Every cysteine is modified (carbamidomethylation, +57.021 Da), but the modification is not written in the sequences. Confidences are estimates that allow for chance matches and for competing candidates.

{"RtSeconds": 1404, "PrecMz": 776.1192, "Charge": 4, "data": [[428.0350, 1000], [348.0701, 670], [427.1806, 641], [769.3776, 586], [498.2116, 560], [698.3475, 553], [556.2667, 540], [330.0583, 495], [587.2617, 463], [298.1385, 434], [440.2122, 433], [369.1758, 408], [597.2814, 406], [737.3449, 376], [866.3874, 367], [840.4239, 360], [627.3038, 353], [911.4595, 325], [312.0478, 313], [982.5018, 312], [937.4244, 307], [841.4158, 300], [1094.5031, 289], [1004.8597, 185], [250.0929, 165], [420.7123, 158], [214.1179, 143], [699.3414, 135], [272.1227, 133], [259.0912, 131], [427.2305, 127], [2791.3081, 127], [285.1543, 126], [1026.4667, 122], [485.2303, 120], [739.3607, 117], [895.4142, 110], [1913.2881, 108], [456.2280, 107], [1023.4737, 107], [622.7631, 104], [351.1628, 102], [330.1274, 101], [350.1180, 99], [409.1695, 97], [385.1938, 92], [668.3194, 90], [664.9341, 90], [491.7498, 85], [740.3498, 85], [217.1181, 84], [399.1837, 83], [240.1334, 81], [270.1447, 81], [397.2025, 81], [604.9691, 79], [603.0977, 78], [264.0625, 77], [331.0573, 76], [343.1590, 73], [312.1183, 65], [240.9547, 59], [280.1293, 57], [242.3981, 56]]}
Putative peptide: AAAAEAAAAAAAAPAVEEAPAEEAPAAEAPAEEAA, probable
Molecular formula: C131H205N35O52
Error: +0.1 ppm
Explained intensity: 47%
Bonds covered: 12 of 34
From protein: Small ribosomal subunit protein bS16 (rpsP, B8GVS9)
Residues: 129-163
Taxon: Caulobacter vibrioides
Measured neutral mass: 3100.448 Da
Termini: one end was not made by the enzyme
Residues the ladder does not order: E5-A6, P14-A24, P25-A29, P30-A35
Peak identities: 214.1179 -> b3 | 240.1334 -> AAP internal | 272.1227 -> y3-H2O | 280.1293 -> EAP-H2O internal | 285.1543 -> b4 | 298.1385 -> EAP internal | 312.1183 -> EEA-H2O internal | 330.1274 -> EEA internal | 343.1590 -> AAAE internal | 369.1758 -> EAPA internal | 397.2025 -> PAVE internal | 427.1806 -> EEAP internal | 440.2122 -> PAAEA internal | 485.2303 -> b6 | 556.2667 -> b7 | 587.2617 -> y6 | 597.2814 -> PAVEEA internal | 627.3038 -> b8 | 698.3475 -> b9 | 769.3776 -> b10 | 840.4239 -> b11 | 911.4595 -> b12 | 982.5018 -> b13 | 1026.4667 -> y11

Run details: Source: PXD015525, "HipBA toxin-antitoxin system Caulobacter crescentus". Species: Caulobacter vibrioides NA1000. Sample conditions: strain: NA1000; material: cells; genotype: wild type; time: exponential phase; medium: PYE; extract: SCX fraction, IMAC phosphopeptide enrichment. The proteins were cleaved with trypsin. Acquired on Q Exactive with HCD.